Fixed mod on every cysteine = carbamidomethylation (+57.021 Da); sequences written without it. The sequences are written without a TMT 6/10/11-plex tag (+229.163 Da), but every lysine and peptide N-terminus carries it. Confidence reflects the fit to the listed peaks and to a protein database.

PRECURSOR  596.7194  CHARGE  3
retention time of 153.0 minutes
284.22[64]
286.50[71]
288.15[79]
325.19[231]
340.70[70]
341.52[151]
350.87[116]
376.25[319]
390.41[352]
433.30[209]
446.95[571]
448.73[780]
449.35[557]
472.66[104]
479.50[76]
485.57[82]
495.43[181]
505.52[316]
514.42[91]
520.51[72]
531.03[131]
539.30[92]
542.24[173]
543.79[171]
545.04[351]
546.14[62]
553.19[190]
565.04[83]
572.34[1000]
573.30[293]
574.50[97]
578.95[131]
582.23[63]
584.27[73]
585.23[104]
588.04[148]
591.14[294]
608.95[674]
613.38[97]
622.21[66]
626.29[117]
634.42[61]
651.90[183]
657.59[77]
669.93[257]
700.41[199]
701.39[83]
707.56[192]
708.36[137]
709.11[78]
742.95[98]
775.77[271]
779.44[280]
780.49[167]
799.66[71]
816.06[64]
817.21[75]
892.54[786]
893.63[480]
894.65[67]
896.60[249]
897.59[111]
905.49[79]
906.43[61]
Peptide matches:
  ISHLVLPVQPVK, confident, 99%
Mods: only the fixed ones
Chemical formula: C79[13C]8H148N18[15N]2O19
Cleavages seen: 9 of 11
Protein: Torsin-1A-interacting protein 2 (Tor1aip2, Q6P752)
Protein's organism: Rattus norvegicus
Measured neutral mass: 1787.136 Da
Identified fragments:
- y3, 572.34
- b6, 892.54
- y6^2+, 448.73
- b9^2+, 608.95
- b6^2+, 446.95
- b6 13C, 893.63
- b5^2+, 390.41
- b8^2+, 545.04
- y1, 376.25
- y7^2+, 505.52
- y3 13C, 573.30
- b5, 779.44
- y6, 896.60
- y4, 700.41
- b7^2+, 495.43
- b5 13C, 780.49
- y4^2+, 350.87
- y6 13C, 897.59
- a3, 539.30
- y4 13C, 701.39
- b10^2+, 657.59
- b4^2+, 340.70
- b3^2+, 284.22

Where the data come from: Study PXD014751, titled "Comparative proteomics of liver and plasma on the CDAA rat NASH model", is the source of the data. Source organism: Rattus norvegicus. Sample conditions: strain: Han Wistar (RjHan:WI); time: 12 weeks on diet; diet: CDAA and CSAA animals mixed in one TMT plex. The proteins were cleaved with trypsin. These are CID spectra acquired on Orbitrap Fusion Lumos. Fragment tolerance: 0.5 m/z.